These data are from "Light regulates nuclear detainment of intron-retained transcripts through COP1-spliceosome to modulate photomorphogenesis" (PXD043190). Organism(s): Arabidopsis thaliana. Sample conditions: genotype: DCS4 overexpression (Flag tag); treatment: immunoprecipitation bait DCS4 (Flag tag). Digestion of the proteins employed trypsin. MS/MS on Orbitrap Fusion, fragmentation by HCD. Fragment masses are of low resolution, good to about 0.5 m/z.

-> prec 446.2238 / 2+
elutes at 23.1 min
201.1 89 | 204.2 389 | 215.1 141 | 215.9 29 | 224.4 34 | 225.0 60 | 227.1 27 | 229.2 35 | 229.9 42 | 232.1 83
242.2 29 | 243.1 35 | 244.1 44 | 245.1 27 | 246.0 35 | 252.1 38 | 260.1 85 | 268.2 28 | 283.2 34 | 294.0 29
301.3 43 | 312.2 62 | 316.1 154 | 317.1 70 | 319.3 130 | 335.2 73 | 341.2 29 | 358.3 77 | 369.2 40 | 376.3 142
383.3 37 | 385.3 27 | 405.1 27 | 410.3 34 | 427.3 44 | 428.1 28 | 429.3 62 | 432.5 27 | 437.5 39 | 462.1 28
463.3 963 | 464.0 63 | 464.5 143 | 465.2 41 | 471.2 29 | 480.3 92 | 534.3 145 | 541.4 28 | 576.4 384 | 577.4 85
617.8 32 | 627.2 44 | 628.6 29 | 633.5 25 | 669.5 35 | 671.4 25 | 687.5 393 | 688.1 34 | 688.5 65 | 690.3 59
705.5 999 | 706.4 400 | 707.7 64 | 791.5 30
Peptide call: SVEISGDGK [almost certain]
PTMs: none
Chemical formula: C36H62N10O16
Share of listed intensity explained: 58%
Bond coverage: 6 of 8
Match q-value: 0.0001
Observed mass: 890.433 Da
Order not fixed by the main ion series: S1-V2, G8-K9
Annotated peaks:
204.2: y2
232.1: y5++
316.1: b3
319.3: y3
358.3: y4-H2O
376.3: y4
429.3: b4
463.3: y5
576.4: y6
577.4: y6 iso1
705.5: y7
706.4: y7 iso1